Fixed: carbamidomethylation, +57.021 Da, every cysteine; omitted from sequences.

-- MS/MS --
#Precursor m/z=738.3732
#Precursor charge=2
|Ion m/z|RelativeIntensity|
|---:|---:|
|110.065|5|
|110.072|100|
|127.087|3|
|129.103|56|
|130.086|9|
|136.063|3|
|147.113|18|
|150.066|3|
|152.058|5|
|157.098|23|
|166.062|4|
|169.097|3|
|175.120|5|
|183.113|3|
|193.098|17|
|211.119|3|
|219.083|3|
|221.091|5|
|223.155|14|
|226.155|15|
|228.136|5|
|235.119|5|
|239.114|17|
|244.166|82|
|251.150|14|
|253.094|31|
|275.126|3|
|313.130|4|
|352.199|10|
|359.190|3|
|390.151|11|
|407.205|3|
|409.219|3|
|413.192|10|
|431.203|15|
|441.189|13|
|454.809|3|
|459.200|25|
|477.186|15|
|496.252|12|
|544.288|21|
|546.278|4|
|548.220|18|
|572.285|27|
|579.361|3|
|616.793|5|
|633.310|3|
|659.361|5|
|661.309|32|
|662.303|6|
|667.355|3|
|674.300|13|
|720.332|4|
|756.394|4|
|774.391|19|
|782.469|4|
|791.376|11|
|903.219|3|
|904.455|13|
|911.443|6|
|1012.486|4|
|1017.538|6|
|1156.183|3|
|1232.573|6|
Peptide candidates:
1. GYTHIIASHHDPK	0.99
Modifications: none | Theoretical neutral mass: 1474.7317 Da | Explained intensity: 72% | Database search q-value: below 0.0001 | From protein: Pentafunctional AROM polypeptide (aro-1, Q8X071) | Protein positions: 1159-1171 | Protein's organism: Neurospora crassa
Peak assignments:
- 147.113: y1
- 244.166: y2
- 359.190: y3
- 496.252: y4
- 633.310: y5
- 720.332: y6
- 791.376: y7
- 904.455: y8
- 1017.538: y9
- 221.091: b2
- 459.200: b4
- 572.285: b5
- 756.394: b7
- 1232.573: b11
- 616.793: b11^2
- 129.103: y1-H2O
- 130.086: y1-NH3
- 226.155: y2-H2O
- 441.189: b4-H2O
- 667.355: b6-H2O
- 193.098: a2
- 431.203: a4
- 544.288: a5
- 211.119: TH-CO internal
- 223.155: HI-CO internal
- 239.114: TH internal
- 251.150: HI internal
- 253.094: HD internal
- 275.126: HH internal
- 352.199: THI internal
- 390.151: HHD internal
- 409.219: IASH internal
- 110.072: H immonium

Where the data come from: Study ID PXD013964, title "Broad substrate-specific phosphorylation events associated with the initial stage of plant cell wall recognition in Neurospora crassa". Source species: Neurospora crassa. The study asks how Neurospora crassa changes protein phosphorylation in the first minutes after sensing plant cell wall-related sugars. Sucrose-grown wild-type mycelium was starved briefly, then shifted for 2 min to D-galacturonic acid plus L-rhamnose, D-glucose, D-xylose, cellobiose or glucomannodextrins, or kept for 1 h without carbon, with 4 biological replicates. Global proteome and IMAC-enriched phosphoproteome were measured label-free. Sample details: strain: FGSC 2489; genotype: wild type; medium: Vogel's salts, pre-grown on 2% sucrose; treatment: D-xylose; dose: 2 mM; time: 2 minute. Proteolysis was carried out with trypsin. The instrument was Q Exactive.